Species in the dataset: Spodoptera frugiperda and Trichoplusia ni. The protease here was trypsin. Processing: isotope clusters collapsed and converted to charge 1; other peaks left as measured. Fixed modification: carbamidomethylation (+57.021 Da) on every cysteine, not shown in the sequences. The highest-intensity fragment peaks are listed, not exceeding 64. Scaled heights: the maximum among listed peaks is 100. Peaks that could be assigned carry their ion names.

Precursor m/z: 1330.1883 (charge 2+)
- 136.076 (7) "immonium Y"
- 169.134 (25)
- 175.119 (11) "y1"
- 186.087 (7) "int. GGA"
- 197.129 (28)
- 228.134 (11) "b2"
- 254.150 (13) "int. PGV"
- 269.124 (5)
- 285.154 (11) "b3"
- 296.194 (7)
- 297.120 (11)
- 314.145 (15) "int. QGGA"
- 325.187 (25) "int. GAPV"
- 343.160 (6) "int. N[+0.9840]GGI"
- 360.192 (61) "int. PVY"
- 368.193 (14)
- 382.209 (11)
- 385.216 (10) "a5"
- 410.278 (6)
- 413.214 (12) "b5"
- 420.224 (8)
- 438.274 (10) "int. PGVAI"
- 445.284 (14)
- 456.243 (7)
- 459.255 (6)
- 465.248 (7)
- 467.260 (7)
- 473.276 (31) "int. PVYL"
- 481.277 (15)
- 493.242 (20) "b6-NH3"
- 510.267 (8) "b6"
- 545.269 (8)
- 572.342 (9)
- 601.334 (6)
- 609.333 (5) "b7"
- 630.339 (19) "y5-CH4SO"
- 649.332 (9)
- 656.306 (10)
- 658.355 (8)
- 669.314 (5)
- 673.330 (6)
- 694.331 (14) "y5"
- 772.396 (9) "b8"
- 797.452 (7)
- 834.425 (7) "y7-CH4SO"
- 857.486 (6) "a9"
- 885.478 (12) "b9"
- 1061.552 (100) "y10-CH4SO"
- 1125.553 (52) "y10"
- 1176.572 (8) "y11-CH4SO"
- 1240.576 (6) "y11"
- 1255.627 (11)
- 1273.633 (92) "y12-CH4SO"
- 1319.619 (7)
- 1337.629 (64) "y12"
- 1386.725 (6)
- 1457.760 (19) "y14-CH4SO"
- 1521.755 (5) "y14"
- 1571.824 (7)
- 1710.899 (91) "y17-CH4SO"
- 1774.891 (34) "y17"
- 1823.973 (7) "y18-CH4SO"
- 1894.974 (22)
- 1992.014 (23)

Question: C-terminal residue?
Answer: Arginine, written R.

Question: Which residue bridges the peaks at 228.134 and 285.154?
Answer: Gap 57.020: glycine (G), residue mass 57.021.

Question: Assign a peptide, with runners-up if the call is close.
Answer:
1) VQGGAPVYLPGVAIPN[+0.9840]GGIGFPM[+15.9949]FQR, probability 98%